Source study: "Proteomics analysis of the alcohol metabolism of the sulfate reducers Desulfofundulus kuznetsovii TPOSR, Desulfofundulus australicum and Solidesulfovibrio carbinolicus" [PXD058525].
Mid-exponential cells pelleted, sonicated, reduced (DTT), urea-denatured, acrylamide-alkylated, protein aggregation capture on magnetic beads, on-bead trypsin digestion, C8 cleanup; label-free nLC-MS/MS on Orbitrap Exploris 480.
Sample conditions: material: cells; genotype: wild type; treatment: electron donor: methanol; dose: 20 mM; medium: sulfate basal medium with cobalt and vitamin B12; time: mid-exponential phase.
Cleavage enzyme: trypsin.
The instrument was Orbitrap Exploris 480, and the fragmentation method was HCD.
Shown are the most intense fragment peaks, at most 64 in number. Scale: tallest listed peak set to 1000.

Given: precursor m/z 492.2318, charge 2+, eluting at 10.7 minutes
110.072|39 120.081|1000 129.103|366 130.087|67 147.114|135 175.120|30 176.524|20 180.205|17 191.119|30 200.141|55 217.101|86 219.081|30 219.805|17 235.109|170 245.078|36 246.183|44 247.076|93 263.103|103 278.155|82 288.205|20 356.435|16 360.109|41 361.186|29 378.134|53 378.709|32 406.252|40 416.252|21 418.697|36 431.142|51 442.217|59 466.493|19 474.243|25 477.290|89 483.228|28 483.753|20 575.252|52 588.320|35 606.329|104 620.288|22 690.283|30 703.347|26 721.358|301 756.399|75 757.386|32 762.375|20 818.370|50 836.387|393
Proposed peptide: FDDEAKMK 99%
Theoretical neutral mass: 982.4430 Da | Precursor error: +6.2 ppm | Bonds covered: 7 of 7 | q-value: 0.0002 | Protein: Hydrogenase (C3Y92_00585, A0A4P6HHI9) | Observed mass: 982.449 Da
Peak labels: 120.081 imm F, 129.103 y1-H2O, 130.087 y1-NH3, 147.114 y1, 200.141 int. AK, 235.109 a2, 245.078 int. DE, 263.103 b2, 278.155 y2, 360.109 int. DDE, 361.186 y6++, 378.134 b3, 406.252 y3, 418.697 y7++, 431.142 int. DDEA, 477.290 y4, 483.228 precursor-H2O++, 588.320 y5-H2O, 606.329 y5, 703.347 y6-H2O, 721.358 y6, 818.370 y7-H2O, 836.387 y7